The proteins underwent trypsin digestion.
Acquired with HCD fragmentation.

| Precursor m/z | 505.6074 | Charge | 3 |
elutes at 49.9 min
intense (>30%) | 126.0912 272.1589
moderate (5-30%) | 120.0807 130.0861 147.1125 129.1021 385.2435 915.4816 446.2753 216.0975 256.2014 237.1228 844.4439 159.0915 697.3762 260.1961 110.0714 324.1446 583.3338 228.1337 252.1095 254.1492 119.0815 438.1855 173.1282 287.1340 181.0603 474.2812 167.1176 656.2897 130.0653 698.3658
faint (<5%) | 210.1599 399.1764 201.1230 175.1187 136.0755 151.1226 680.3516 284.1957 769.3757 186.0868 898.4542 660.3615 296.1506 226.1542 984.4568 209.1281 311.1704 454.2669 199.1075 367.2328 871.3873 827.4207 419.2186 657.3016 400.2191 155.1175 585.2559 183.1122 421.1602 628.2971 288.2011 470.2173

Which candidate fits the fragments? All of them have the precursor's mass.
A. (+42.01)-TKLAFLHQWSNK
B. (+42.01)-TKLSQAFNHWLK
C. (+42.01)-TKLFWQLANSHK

B
Matched b and y fragment ions: 3 for A, 9 for B and 3 for C.

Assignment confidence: 99%
Ions assigned:
  110.0714 imm H
  120.0807 imm F
  129.1021 y1-H2O
  130.0861 y1-NH3
  147.1125 y1
  159.0915 imm W
  173.1282 LS-CO internal
  183.1122 LS-H2O internal
  201.1230 LS internal
  216.0975 SQ internal
  252.1095 NH internal
  254.1492 b2-H2O
  260.1961 y2
  272.1589 b2
  287.1340 SQA internal
  296.1506 HW-CO internal
  324.1446 HW internal
  367.2328 b3-H2O
  385.2435 b3
  399.1764 FNH internal
  400.2191 LSQA internal
  438.1855 NHW internal
  446.2753 y3
  454.2669 b4-H2O
  583.3338 y4
  585.2559 FNHW internal
  680.3516 y5-NH3
  697.3762 y5
  827.4207 y6-NH3
  844.4439 y6
  898.4542 y7-NH3
  915.4816 y7